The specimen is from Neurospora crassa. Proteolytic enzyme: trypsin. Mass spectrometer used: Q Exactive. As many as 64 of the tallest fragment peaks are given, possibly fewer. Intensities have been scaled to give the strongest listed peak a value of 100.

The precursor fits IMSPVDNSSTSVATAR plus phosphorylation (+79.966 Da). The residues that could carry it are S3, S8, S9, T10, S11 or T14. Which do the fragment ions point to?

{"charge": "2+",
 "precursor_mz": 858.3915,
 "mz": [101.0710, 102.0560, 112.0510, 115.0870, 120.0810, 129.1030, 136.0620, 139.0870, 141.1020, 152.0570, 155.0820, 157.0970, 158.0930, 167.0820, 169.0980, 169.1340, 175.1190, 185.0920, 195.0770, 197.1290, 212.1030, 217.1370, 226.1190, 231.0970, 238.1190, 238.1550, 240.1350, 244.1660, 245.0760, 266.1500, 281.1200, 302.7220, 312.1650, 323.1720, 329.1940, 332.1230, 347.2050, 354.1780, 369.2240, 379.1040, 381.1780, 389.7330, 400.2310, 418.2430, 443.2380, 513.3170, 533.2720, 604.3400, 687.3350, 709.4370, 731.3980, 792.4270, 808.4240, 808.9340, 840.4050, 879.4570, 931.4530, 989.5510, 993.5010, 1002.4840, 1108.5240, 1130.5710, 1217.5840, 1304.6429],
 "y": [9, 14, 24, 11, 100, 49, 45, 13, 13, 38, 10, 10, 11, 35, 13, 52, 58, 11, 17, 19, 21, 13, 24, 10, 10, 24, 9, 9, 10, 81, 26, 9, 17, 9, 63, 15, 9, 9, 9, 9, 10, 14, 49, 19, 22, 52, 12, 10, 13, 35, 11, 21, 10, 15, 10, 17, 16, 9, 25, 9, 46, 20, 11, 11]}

The assignment to S3 agrees with y9 at 879.4570, y10 at 993.5010 and y11 at 1108.5240, while the assignment to S8 does not. When tested against y8 at 792.4270, y10 at 993.5010 and y11 at 1108.5240, the placement at S3 holds and the placement at S9 does not. The ion evidence from y8 at 792.4270, y10 at 993.5010 and y11 at 1108.5240 matches a modified S3 and not a modification on T10. The modified site is S3, giving IMS[Phospho]PVDNSSTSVATAR.

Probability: 90%
Identified fragments: y1 +R = 175.12 | y3 +TA = 347.21 | y4 +A = 418.24 | y6 +SV = 604.34 | y8 +ST = 792.43 | y9 +S = 879.46 | y10 +N = 993.50 | y11 +D = 1108.52 | y13 +PV = 1304.64 | y1-NH3 = 158.09 | y3-H2O = 329.19 | y4-H2O = 400.23 | y14-H3PO4^2+ = 687.34 | a2 = 217.14